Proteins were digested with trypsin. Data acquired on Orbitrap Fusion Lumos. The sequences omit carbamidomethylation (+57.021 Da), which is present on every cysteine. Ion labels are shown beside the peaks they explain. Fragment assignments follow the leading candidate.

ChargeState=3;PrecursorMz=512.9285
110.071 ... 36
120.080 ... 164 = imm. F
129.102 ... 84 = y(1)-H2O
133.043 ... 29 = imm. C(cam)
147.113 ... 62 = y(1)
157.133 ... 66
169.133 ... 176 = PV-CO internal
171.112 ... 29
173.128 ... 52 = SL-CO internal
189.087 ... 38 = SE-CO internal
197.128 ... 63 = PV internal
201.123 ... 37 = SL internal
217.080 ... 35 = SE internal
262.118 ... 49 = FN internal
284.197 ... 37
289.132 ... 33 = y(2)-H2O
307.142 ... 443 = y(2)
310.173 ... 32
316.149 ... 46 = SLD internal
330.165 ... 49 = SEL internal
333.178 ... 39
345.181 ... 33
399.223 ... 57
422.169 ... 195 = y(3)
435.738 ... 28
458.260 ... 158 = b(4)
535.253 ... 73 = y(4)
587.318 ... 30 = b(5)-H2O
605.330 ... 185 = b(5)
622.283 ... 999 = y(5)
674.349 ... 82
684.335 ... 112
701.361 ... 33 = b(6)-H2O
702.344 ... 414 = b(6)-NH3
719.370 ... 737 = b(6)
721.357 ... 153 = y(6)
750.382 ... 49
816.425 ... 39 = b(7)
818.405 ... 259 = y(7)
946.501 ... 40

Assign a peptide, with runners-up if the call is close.
KSELFNPVSLDCK (99%)